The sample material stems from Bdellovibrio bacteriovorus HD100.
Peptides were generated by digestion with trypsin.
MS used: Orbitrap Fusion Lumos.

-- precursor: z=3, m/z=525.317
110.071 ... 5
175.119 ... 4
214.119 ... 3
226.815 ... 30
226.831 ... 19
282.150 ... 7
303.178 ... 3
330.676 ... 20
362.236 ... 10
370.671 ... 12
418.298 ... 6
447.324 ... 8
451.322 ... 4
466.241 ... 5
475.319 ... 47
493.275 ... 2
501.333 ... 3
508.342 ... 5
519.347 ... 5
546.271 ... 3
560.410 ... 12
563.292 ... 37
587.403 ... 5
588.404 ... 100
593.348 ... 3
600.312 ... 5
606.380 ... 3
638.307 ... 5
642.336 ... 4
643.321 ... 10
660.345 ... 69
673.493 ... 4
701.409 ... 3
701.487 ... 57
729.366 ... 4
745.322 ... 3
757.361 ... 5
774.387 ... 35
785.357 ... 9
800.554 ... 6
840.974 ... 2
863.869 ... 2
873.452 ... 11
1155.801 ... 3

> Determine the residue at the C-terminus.
Arginine (R)

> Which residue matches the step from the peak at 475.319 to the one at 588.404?
The gap is 113.085, which matches leucine or isoleucine (L/I), residue mass 113.084.

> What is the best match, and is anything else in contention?
1) [+304.2071]-GLIIVNPPYGAR - almost certain, 99%

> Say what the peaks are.
| m/z | ion |
|---|---|
| 175.12 | y1 |
| 214.12 | internal-VN |
| 282.15 | y5(2+) |
| 303.18 | y3 |
| 330.68 | y6(2+) |
| 362.24 | b1 |
| 447.32 | a2 |
| 466.24 | y4 |
| 475.32 | b2 |
| 546.27 | y5-NH3 |
| 560.41 | a3 |
| 563.29 | y5 |
| 588.40 | b3 |
| 643.32 | y6-NH3 |
| 660.35 | y6 |
| 673.49 | a4 |
| 701.49 | b4 |
| 757.36 | y7-NH3 |
| 774.39 | y7 |
| 800.55 | b5 |
| 873.45 | y8 |

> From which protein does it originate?
Putative N6-adenine-specific DNA methylase (Bd0946, Q6MPB2), residues 298 to 309.

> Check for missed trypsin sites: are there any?
It has none.

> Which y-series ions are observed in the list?
y1, y3, y4, y5, y6, y7 and y8.

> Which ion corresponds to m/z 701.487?
That peak, m/z 701.487, is b4: the first 4 residues (GLII), charge 1+.